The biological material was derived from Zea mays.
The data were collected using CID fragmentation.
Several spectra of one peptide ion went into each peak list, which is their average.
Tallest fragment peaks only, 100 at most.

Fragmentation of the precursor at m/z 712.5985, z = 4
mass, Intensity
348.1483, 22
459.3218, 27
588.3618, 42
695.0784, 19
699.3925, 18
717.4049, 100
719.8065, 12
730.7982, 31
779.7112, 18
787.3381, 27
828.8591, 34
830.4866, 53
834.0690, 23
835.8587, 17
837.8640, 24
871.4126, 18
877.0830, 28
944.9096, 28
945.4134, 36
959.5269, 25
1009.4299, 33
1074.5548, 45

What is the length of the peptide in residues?
Length: 24 residues.

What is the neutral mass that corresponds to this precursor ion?
2846.365 Da, where the mass equals 4 times (m/z − 1.00728).

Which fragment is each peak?
459.3218 is y4; 588.3618 is y5; 717.4049 is y6; 830.4866 is y7; 959.5269 is y8; 1074.5548 is y9; 779.7112 is y20^3; 834.0690 is y21^3; 877.0830 is y22^3; 348.1483 is b3; 730.7982 is b12^2; 787.3381 is b13^2; 837.8640 is b14^2; 944.9096 is b16^2; 1009.4299 is b17^2; 699.3925 is y6-H2O; 828.8591 is b14-H2O^2; 945.4134 is b16^2 iso1

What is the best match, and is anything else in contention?
AFEYFDKDHSGYITVDELEEALKK
Chance of being right: 0.99
Alternatives: none close

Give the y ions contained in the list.
y4, y5, y6, y7, y8, y9, y20, y21 and y22.

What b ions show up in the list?
b3, b12, b13, b14, b16 and b17.

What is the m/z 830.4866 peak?
m/z 830.4866 corresponds to y7, i.e. the last 7 residues (LEEALKK), charge 1+.